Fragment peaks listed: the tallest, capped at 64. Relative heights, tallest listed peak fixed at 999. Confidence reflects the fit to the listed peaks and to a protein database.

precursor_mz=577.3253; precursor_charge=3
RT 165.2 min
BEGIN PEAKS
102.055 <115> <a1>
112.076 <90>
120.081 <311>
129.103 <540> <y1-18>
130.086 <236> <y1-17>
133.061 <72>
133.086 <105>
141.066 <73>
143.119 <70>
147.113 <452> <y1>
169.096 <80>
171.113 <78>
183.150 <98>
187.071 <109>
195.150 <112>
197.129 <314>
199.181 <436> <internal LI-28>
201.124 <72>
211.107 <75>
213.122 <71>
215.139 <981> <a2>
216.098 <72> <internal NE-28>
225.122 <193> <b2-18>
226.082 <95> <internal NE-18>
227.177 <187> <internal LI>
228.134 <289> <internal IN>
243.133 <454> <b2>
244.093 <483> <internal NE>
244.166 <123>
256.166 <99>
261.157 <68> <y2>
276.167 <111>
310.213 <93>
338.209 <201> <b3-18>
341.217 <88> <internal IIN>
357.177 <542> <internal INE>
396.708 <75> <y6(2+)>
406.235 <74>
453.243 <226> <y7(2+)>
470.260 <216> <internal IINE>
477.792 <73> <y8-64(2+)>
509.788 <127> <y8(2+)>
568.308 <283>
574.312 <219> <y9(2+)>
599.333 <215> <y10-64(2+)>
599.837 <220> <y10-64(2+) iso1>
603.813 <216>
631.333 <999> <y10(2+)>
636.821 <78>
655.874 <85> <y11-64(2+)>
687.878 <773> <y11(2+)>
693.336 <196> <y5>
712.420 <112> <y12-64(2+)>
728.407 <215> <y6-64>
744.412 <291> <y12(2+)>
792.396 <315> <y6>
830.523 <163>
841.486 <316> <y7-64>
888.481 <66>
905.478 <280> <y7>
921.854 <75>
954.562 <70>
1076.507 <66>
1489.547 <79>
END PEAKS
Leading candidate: ELIINEILVM[+15.9949]RENK
Assignment confidence: secure
Elemental formula: C75H132N20O24S
Error: +5.6 ppm
Measured neutral mass: 1728.954 Da

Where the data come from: Source species: Homo sapiens. The sample: method: Q Exactive, LC-MS/MS. Protein cleavage by trypsin. MS2 fragmentation method: HCD.